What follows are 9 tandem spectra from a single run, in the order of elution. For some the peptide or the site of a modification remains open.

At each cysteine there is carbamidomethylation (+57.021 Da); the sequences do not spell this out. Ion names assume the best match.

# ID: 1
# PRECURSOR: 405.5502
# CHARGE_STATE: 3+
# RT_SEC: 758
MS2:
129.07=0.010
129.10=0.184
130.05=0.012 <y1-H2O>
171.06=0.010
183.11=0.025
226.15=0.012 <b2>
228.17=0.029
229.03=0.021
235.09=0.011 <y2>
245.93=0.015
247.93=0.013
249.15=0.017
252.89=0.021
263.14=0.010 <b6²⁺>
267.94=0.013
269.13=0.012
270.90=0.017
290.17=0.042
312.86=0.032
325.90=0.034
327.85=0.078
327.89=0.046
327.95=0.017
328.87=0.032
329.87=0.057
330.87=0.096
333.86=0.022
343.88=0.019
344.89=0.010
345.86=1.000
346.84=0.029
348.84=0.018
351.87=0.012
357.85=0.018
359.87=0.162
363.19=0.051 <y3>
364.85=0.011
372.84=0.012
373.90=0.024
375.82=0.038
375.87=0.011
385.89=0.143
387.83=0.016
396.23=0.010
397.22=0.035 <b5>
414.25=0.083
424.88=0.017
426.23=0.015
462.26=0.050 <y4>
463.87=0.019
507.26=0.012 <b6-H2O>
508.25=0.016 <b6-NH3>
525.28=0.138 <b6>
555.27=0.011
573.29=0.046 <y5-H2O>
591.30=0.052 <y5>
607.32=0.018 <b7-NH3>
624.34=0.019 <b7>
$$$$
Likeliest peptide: KPGGGQVEVKSE
Estimated confidence: 99%
Calculated monoisotopic mass: 1213.6303 Da
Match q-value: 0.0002
Protein: Microtubule-associated protein tau (MAPT, P10636)
Position in protein: 648-659

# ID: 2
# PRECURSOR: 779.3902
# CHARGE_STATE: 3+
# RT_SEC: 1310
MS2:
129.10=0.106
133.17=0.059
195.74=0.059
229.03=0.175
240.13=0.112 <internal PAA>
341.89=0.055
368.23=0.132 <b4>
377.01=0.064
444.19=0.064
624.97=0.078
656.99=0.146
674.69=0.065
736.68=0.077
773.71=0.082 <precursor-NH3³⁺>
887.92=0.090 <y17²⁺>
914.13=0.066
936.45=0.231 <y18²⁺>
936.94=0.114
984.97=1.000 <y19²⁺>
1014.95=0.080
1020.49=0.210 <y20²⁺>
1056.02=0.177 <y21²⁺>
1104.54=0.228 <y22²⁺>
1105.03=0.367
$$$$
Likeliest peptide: KPAAPPPSPAAREEQSRSSASSQ
Estimated confidence: 90%
Calculated monoisotopic mass: 2335.1516 Da
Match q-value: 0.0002
Protein: Centrosomal protein of 170 kDa protein B (CEP170B, Q9Y4F5)
Position in protein: 1081-1103

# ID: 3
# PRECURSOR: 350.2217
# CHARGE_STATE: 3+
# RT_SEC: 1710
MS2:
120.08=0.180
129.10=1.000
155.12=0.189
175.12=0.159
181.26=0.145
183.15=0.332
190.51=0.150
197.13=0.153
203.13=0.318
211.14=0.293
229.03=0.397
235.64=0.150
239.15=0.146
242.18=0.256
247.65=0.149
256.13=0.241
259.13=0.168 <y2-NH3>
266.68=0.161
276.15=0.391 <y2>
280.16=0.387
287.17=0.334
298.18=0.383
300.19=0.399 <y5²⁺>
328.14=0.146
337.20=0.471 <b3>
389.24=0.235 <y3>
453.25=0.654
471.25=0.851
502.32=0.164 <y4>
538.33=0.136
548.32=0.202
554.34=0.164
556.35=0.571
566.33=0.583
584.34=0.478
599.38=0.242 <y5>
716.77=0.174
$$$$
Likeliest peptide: KHAIPIIKE
Estimated confidence: 99%
Calculated monoisotopic mass: 1047.6441 Da
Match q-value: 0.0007
Protein: ATP-dependent RNA helicase DDX3X (DDX3X, O00571)
Position in protein: 208-216

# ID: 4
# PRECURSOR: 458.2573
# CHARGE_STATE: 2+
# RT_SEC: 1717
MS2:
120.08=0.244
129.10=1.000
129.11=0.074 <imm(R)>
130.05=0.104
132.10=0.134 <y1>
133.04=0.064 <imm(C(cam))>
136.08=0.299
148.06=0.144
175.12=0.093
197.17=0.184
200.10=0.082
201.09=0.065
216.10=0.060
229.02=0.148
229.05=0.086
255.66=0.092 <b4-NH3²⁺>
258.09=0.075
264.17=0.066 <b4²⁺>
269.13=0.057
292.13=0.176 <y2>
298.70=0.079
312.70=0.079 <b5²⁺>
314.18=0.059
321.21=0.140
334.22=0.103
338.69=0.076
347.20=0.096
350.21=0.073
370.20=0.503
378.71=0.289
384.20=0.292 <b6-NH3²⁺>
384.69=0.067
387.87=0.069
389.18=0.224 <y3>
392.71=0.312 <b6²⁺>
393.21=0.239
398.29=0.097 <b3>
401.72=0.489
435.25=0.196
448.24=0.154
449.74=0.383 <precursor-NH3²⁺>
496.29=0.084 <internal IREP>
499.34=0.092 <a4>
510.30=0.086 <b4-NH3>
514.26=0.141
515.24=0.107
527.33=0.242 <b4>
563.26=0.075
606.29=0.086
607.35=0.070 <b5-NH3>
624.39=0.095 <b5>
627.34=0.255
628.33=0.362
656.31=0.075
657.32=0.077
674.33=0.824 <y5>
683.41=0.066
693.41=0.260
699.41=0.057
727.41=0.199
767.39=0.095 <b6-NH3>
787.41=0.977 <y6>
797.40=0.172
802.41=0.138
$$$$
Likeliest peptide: KIREPCL
Estimated confidence: 99%
Calculated monoisotopic mass: 914.5008 Da
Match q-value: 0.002
Protein: Dynamin-1 (DNM1, Q05193)
Position in protein: 419-425

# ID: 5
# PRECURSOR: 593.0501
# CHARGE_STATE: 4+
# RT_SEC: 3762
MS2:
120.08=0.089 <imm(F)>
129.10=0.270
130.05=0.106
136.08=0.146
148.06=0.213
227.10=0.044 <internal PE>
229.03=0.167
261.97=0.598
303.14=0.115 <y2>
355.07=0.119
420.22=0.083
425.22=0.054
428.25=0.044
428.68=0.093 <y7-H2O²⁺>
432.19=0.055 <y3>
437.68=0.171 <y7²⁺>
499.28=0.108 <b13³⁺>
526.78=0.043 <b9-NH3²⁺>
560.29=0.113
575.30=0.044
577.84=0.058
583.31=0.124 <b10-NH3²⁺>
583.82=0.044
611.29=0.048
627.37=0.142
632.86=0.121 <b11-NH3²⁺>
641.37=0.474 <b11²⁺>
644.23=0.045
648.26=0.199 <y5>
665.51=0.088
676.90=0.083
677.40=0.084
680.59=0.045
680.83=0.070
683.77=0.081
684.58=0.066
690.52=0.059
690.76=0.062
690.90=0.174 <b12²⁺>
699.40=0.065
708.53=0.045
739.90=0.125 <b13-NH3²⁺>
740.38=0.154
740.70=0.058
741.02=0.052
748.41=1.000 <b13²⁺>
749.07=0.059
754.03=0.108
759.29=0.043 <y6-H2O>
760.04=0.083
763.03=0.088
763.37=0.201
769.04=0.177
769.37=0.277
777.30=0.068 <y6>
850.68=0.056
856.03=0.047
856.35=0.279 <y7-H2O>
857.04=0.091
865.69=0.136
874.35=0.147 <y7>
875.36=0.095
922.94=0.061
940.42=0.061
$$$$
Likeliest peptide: KAREDEARLLVVDPETDEHF
Estimated confidence: 90%
Calculated monoisotopic mass: 2368.1659 Da
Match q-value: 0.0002
Protein: Na(+)/H(+) exchange regulatory cofactor NHE-RF2 (NHERF2, Q15599)
Position in protein: 217-236

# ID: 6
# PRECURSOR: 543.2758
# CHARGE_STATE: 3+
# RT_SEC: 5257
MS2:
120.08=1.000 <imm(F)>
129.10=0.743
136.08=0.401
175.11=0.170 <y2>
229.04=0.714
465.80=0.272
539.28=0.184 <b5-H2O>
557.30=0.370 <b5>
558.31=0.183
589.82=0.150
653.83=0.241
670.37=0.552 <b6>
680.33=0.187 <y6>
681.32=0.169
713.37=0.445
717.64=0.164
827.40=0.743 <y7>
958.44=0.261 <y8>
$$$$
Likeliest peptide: KDLEALMFDRSFVG
Estimated confidence: 90%
Calculated monoisotopic mass: 1626.8076 Da
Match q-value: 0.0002
Protein: Phosphoglucomutase-1 (PGM1, P36871)
Position in protein: 443-456

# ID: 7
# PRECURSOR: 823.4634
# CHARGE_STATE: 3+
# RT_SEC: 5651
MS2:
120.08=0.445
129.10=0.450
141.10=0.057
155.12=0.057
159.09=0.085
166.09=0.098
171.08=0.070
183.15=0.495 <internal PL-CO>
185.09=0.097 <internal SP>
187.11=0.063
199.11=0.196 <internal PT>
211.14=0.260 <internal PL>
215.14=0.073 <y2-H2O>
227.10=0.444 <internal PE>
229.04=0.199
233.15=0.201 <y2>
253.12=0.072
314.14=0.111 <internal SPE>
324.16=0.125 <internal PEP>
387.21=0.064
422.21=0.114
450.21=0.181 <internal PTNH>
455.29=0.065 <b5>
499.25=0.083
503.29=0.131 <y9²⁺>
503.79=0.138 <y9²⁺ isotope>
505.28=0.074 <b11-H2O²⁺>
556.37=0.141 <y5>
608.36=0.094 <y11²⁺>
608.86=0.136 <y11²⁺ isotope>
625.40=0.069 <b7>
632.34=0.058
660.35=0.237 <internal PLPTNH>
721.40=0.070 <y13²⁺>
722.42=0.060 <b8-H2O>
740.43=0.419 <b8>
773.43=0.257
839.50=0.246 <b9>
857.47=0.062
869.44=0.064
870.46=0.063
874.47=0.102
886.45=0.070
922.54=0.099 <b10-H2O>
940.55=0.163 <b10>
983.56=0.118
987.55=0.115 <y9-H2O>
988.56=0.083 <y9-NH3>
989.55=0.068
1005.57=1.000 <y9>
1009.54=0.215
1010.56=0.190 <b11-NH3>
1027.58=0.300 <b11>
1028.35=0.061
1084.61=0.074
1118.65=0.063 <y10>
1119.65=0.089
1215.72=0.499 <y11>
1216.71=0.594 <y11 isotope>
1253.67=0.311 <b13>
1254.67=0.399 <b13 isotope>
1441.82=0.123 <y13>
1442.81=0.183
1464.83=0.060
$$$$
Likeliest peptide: KIAAAGLDVTSPEPLPTNHPLLTL
Estimated confidence: 90%
Calculated monoisotopic mass: 2467.3686 Da
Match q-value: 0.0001
Protein: Glyoxylate reductase/hydroxypyruvate reductase (GRHPR, Q9UBQ7)
Position in protein: 262-285

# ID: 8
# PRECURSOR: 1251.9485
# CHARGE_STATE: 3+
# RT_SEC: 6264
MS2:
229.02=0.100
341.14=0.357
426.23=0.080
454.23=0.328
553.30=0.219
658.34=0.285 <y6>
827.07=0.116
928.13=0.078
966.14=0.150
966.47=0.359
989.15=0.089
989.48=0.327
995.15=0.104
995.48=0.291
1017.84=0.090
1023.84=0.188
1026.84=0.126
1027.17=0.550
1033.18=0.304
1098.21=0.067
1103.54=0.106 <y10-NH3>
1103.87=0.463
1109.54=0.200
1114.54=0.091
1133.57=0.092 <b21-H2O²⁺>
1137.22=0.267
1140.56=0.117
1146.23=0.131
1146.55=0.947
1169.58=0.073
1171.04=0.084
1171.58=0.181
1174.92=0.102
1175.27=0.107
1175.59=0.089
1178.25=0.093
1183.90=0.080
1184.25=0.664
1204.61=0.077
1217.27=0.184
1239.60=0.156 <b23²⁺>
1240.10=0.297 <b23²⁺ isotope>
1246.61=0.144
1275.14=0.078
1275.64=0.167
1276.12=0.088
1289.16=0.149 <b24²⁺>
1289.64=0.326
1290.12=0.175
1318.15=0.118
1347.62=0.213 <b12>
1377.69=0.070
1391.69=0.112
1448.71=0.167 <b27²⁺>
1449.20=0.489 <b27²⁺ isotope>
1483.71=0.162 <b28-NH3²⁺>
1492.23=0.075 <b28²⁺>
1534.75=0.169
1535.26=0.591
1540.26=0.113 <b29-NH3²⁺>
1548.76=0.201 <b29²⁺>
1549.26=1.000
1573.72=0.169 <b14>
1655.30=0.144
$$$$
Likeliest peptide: [Acetyl]-AATDLERFSNAEPEPRSLSLGGHVGFDSLPDQLVS
Estimated confidence: 60%

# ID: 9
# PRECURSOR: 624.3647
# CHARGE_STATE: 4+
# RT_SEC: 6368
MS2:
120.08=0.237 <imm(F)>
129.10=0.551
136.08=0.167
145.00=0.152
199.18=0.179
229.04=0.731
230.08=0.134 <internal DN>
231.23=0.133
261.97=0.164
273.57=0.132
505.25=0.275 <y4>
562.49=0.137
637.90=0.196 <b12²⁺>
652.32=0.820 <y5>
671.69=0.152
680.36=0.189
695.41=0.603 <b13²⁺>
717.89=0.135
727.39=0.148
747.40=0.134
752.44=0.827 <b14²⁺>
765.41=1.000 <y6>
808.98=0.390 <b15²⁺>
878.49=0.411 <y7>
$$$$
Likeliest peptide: KINRLPTPIAGLDNIILFLRGC
Estimated confidence: 90%
Calculated monoisotopic mass: 2493.4254 Da
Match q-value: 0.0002
Protein: LIM and calponin homology domains-containing protein 1 (LIMCH1, Q9UPQ0)
Position in protein: 68-89

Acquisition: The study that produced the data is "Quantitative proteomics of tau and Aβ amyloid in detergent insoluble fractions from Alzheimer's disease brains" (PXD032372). The sample was taken from Homo sapiens. enzyme=Lys-N. Note that the data were acquired on Orbitrap Eclipse with HCD fragmentation.